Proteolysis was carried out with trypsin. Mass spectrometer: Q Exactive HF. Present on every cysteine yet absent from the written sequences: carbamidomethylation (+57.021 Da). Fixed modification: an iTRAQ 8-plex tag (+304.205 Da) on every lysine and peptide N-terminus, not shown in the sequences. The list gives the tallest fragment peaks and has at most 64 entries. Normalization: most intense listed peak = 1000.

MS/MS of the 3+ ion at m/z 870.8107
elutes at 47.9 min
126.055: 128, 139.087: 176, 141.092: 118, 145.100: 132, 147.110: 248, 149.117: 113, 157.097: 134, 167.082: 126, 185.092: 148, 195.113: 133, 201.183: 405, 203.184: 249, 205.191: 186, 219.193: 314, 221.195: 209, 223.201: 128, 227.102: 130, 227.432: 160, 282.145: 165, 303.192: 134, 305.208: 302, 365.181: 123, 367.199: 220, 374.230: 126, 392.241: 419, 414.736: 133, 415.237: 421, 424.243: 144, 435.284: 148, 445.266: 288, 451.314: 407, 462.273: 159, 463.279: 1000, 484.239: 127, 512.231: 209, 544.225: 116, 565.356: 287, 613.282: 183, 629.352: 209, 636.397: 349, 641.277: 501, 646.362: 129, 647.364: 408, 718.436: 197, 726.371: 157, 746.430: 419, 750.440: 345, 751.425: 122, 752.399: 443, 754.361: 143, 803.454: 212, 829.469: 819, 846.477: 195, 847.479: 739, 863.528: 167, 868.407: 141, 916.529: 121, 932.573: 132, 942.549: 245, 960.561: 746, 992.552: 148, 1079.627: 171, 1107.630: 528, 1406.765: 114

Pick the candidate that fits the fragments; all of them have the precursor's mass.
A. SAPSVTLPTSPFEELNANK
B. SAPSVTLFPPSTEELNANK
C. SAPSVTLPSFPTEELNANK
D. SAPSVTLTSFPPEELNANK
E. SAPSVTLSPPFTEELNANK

Best fit: B

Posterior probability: 0.99
Peak assignments:
| m/z | ion |
|---|---|
| 157.097 | int. PS-CO |
| 167.082 | int. PS-H2O |
| 185.092 | int. PS |
| 195.113 | int. PP |
| 282.145 | int. PPS |
| 305.208 | tag ion |
| 392.241 | b_1 |
| 435.284 | a_2 |
| 445.266 | b_2-H2O |
| 451.314 | y_1 |
| 463.279 | b_2 |
| 512.231 | int. PPSTE |
| 544.225 | int. PSTEE |
| 565.356 | y_2 |
| 629.352 | b_4-H2O |
| 636.397 | y_3 |
| 641.277 | int. PPSTEE |
| 647.364 | b_4 |
| 718.436 | a_5 |
| 746.430 | b_5 |
| 750.440 | y_4 |
| 752.399 | y_11 2+ |
| 829.469 | b_6-H2O |
| 847.479 | b_6 |
| 863.528 | y_5 |
| 932.573 | a_7 |
| 942.549 | b_7-H2O |
| 960.561 | b_7 |
| 992.552 | y_6 |
| 1107.630 | b_8 |